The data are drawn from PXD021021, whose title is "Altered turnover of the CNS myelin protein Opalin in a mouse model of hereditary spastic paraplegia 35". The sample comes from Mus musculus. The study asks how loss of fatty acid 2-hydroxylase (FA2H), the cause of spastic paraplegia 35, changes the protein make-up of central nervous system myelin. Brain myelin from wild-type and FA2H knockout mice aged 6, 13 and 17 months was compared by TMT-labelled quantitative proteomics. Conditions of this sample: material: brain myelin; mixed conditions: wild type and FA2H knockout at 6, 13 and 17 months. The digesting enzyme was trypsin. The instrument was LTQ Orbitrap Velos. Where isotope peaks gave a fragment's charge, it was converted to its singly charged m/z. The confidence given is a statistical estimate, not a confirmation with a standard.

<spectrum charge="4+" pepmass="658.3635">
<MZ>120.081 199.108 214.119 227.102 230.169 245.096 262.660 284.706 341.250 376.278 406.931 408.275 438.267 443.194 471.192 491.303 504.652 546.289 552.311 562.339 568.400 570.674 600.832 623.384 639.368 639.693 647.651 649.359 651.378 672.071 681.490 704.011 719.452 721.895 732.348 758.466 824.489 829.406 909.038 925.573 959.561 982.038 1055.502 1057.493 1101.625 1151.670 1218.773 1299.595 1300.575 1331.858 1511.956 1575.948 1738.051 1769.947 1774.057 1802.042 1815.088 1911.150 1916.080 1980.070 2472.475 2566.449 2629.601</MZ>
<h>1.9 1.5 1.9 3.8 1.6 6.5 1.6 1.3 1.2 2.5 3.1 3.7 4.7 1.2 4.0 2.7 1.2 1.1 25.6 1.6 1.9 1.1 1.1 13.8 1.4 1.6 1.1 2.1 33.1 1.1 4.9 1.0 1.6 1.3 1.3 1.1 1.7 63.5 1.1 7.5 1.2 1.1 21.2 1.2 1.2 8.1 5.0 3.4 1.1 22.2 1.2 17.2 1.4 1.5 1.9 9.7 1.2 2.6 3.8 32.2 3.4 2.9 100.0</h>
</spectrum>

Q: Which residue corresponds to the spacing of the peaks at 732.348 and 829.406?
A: Gap 97.058: proline (P), residue mass 97.053.

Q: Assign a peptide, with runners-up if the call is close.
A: [TMT6plex]-AHNVPLK[TMT6plex]LPM[Oxidation]PEPGELEER
Match probability: 0.99
Not ruled out: none in contention

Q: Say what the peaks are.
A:
| m/z | ion |
|---|---|
| 829.406 | y7+ |
| 651.378 | b4+ |
| 1980.070 | y15+ |
| 552.311 | b3+ |
| 1331.858 | b8+ |
| 1055.502 | y9+ |
| 1575.948 | b10+ |
| 623.384 | a4+ |
| 1802.042 | b12+ |
| 925.573 | int. PLK[TMT6plex]LPM[Oxidation] |
| 245.096 | int. PM[Oxidation] |
| 1218.773 | b7+ |
| 681.490 | int. PLK[TMT6plex]L |
| 438.267 | b2+ |
| 471.192 | int. PM[Oxidation]PE |
| 1916.080 | y15-CH4SO+ |
| 227.102 | int. PE |
| 1299.595 | y11+ |
| 406.931 | b7+++ |
| 214.119 | int. NV |
| 1774.057 | a12+ |
| 568.400 | int. PLK[TMT6plex] |
| 230.169 | whole tag |
| 199.108 | int. PE-CO |
| 1769.947 | y13+ |
| 1738.051 | b12-CH4SO+ |
| 732.348 | y6+ |
| 1511.956 | b10-CH4SO+ |
| 546.289 | y4+ |

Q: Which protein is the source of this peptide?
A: Formin-like protein 2 (Fmnl2, A2APV2), residues 16 to 34.

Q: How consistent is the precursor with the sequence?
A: Error in ppm: -2.1 (calculated m/z 658.3649).